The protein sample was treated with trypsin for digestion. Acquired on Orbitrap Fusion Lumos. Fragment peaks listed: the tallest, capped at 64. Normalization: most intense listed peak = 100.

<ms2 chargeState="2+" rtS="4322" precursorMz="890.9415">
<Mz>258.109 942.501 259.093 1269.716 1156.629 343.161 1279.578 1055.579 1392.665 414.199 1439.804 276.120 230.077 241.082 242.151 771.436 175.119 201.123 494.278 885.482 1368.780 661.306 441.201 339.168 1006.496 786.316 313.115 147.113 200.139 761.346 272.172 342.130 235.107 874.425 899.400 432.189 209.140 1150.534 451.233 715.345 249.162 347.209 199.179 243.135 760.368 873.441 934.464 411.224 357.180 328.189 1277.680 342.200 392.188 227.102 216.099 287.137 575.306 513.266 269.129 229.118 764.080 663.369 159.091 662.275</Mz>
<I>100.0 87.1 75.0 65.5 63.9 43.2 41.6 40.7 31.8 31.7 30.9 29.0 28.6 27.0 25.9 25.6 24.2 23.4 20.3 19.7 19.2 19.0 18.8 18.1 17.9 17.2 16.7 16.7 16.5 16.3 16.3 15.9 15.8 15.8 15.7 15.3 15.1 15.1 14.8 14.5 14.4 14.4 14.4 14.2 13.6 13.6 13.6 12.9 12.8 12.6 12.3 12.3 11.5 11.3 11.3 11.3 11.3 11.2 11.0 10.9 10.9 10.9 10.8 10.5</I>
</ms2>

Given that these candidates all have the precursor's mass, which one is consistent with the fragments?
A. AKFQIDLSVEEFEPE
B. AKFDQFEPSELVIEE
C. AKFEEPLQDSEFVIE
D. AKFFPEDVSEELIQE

Answer: D
Matched b and y ion counts: 2 for A, 2 for B, 2 for C and 9 for D.

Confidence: confident
Explained peaks: 258.109 y2-H2O, 259.093 y2-NH3, 1279.578 b11, 1392.665 b12, 276.120 y2, 494.278 b4, 200.139 b2, 342.130 int PED, 1150.534 b10, 347.209 b3, 760.368 y6, 934.464 b8